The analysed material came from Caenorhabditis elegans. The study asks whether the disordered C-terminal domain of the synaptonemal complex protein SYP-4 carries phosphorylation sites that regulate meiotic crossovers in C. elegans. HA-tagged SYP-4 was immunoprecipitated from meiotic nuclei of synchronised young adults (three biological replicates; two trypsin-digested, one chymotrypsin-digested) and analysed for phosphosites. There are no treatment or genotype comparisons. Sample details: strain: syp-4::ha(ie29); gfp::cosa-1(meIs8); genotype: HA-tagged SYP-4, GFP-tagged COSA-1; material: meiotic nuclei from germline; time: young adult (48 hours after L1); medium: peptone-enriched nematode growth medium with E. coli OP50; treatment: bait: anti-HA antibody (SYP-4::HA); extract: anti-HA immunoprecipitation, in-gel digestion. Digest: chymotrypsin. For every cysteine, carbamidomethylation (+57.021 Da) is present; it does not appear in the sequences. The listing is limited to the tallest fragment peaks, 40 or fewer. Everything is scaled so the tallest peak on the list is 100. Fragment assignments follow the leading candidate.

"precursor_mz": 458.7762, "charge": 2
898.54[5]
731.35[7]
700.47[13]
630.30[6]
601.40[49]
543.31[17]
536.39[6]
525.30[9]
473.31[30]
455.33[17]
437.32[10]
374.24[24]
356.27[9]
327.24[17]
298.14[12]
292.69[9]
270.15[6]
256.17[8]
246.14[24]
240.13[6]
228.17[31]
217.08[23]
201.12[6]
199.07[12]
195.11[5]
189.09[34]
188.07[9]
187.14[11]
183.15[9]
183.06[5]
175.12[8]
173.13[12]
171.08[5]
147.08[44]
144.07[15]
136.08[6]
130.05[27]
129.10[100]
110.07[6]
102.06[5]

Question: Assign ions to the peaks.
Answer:
  147.08 y1
  246.14 y2
  374.24 y3
  473.31 y4
  601.40 y5
  700.47 y6
  217.08 b2
  543.31 b5
  130.05 y1-NH3
  292.69 y5-NH3++
  199.07 b2-H2O
  298.14 b3-H2O
  525.30 b5-H2O
  189.09 a2
  173.13 int(TV-CO)
  201.12 int(TV)
  228.17 int(VK)
  327.24 int(VKV)
  356.27 int(KVK)
  455.33 int(VKVK)

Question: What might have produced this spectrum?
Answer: DTVKVKVQ
ID confidence: 0.99
Runners-up: -

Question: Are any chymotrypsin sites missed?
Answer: No missed cleavages.

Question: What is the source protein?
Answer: Mitochondrial ornithine transporter 1 (CELE_T10F2.2, Q10050), residues 44 to 51.

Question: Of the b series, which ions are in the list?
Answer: b2 and b5.